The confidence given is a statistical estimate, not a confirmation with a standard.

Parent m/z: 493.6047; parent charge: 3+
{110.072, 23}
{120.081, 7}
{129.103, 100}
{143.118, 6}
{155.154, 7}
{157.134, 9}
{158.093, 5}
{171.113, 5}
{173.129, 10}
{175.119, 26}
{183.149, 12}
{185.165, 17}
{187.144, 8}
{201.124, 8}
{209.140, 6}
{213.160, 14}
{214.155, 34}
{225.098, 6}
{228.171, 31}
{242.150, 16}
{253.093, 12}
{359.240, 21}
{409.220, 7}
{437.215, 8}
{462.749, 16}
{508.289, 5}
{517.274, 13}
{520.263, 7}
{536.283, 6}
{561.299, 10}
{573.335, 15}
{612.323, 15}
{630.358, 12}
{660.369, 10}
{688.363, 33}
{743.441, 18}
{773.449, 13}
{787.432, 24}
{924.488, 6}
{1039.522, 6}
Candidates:
- (cam)-VVALDHVDVDIAR, 70%
- something unlisted, 30%
Observed mass: 1477.792 Da
Annotated peaks:
110.072	imm. H
129.103	a1
143.118	internal-VA-CO
158.093	y1-NH3
171.113	internal-VA
175.119	y1
225.098	internal-DH-CO
228.171	a2
253.093	internal-DH
359.240	y3
437.215	internal-ALDH
462.749	y8^2
520.263	y9^2
573.335	y5
612.323	y11^2
688.363	y6
787.432	y7
924.488	y8
1039.522	y9

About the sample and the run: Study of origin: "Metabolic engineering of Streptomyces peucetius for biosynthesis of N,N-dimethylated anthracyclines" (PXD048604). The specimen is from Streptomyces peucetius subsp. caesius. Enzyme used for proteolysis: trypsin. Spectra from Q Exactive HF, fragmentation method HCD.